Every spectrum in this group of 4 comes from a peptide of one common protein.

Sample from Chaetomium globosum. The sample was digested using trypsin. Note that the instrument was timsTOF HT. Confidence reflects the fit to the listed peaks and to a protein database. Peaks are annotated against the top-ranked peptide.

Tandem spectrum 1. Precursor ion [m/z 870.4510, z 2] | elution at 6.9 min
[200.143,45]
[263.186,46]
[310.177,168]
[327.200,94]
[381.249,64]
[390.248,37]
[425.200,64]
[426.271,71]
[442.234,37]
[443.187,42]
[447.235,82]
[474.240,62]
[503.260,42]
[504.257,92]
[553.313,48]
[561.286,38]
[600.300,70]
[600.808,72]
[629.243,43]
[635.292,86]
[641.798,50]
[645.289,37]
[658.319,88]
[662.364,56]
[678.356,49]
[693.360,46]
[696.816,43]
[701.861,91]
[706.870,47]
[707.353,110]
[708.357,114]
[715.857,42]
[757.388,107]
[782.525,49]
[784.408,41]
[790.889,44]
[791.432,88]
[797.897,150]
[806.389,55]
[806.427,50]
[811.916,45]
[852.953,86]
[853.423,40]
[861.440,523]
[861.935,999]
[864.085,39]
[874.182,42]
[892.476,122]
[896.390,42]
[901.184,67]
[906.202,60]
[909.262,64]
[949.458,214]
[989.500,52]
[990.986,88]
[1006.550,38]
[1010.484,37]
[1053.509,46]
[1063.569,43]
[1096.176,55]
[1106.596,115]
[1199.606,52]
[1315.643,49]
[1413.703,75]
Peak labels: a2 200.143 | y2 310.177 | b3 327.200 | int VMGH 425.200 | b4 426.271 | y3 447.235 | y4 504.257 | b10²⁺ 553.313 | y10²⁺ 600.300 | y5 635.292 | b6 678.356 | b13-H2O²⁺ 706.870 | y12²⁺ 707.353 | b13²⁺ 715.857 | b7 791.432 | y14-NH3²⁺ 797.897 | y14²⁺ 806.427 | parent-H2O²⁺ 861.440 | parent-NH3²⁺ 861.935 | b8 892.476 | y8 949.458 | b9-NH3 989.500 | b9 1006.550 | y10 1199.606 | y12 1413.703
Interpretation: QVVVDHITNVMGHYK [0.99]

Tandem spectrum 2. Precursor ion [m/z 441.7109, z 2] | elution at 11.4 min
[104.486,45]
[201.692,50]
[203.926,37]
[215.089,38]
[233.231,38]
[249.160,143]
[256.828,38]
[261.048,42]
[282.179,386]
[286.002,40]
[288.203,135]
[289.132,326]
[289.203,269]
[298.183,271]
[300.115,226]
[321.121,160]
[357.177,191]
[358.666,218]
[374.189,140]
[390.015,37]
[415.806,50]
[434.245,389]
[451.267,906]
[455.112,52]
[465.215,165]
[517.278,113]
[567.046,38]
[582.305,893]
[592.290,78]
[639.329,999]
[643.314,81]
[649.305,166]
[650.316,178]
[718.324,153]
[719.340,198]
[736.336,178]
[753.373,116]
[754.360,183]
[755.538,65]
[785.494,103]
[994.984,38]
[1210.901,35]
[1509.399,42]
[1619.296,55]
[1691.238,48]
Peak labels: y2 288.203 | y3 451.267 | int GMYL 465.215 | y4 582.305 | y5 639.329 | y6 753.373
Interpretation: ENGMYLR [0.98]

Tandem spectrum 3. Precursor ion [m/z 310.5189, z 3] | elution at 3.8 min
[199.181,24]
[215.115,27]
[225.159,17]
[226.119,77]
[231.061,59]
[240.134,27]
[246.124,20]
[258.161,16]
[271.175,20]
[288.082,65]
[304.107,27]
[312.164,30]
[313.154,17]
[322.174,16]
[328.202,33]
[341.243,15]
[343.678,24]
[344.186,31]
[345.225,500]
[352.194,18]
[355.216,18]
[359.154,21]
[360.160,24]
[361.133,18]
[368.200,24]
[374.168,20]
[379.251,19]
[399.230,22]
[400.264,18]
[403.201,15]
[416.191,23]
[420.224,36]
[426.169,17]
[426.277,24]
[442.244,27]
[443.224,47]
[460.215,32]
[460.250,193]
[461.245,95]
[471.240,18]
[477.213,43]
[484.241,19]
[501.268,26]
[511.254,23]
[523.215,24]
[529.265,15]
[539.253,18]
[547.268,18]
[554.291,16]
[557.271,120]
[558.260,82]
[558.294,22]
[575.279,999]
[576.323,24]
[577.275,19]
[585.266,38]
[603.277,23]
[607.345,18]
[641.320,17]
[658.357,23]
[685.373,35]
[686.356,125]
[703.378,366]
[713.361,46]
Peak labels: a2 199.181 | int DD 231.061 | y2-NH3 271.175 | int DDG 288.082 | y3-NH3 328.202 | y6-NH3²⁺ 343.678 | y3 345.225 | y6²⁺ 352.194 | int KDD 359.154 | y4-H2O 442.244 | y4-NH3 443.224 | y4 460.250 | y5-H2O 557.271 | y5-NH3 558.260 | y5 575.279 | y6-H2O 685.373 | y6-NH3 686.356 | y6 703.378
Interpretation: LLKDDGIR [0.99]

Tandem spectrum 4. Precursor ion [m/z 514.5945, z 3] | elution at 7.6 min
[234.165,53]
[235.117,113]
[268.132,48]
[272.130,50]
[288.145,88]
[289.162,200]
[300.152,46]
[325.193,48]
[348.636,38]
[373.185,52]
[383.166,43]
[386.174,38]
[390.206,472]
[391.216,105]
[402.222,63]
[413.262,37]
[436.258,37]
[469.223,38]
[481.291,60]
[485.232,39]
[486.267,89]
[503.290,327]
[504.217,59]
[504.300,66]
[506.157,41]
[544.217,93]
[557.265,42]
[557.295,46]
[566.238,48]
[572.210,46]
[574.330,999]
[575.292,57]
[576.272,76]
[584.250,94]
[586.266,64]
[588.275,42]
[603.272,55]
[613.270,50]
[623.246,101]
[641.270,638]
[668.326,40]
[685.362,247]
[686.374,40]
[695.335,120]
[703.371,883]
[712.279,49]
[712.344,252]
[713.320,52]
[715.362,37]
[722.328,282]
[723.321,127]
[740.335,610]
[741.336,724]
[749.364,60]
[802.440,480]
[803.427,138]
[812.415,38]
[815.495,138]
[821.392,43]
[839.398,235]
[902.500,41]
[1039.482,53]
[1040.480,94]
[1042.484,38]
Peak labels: b2 235.117 | y2-NH3 272.130 | b3-H2O 288.145 | y2 289.162 | int VEA 300.152 | y3-NH3 373.185 | y3 390.206 | b4 469.223 | y4-NH3 486.267 | y4 503.290 | y5-NH3 557.295 | b5-H2O 566.238 | y5 574.330 | b5 584.250 | int PAYDGV 603.272 | a6 613.270 | b6-H2O 623.246 | b6 641.270 | y6-H2O 685.362 | y6 703.371 | a7 712.344 | b7-H2O 722.328 | b7 740.335 | y7 802.440 | b8-H2O 821.392 | b8 839.398 | b10 1039.482
Interpretation: HPAYDGVVEALTNR [0.99]

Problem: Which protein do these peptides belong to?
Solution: Beta-xylanase (CHGG_03680, Q2H7X4).

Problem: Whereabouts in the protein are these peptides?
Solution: ENGMYLR (57-63), QVVVDHITNVMGHYK (89-103), LLKDDGIR (175-182), HPAYDGVVEALTNR (283-296).

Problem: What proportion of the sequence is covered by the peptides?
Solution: 44 of the 315 residues, or 14%.